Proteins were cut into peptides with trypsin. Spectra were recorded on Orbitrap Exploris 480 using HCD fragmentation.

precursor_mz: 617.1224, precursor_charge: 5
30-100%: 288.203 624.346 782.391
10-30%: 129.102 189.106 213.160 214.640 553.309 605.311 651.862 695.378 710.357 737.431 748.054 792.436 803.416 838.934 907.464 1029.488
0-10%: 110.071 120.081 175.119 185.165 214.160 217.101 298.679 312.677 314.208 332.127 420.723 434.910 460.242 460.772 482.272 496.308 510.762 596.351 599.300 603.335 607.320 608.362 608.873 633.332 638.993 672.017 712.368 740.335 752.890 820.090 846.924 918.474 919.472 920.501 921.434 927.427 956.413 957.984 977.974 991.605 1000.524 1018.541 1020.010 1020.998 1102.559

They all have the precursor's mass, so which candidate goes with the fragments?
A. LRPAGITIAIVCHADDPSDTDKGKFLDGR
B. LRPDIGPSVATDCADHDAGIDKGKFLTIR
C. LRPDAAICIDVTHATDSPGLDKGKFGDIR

The peptide is LRPDAAICIDVTHATDSPGLDKGKFGDIR (C). Matched b and y ions stand at 4 for A, 3 for B and 28 for C.

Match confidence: 0.99
Assignments: 110.071 [imm H], 120.081 [imm F], 175.119 [y1], 189.106 [IC-CO internal], 217.101 [IC internal], 288.203 [y2], 312.677 [b6²⁺], 332.127 [CID internal], 420.723 [b8²⁺], 434.910 [y12³⁺], 460.772 [y8²⁺], 482.272 [b4], 553.309 [b5], 596.351 [a6], 603.335 [y11²⁺], 605.311 [y17³⁺], 607.320 [y5], 624.346 [b6], 638.993 [y18³⁺], 651.862 [y12²⁺], 672.017 [y19³⁺], 695.378 [y13²⁺], 710.357 [y20³⁺], 737.431 [b7], 748.054 [y21³⁺], 752.890 [y14²⁺], 782.391 [y22³⁺], 792.436 [y7], 803.416 [y15²⁺], 820.090 [y23³⁺], 838.934 [y16²⁺], 846.924 [b16²⁺], 907.464 [y17²⁺], 957.984 [y18²⁺], 1018.541 [y9-NH3]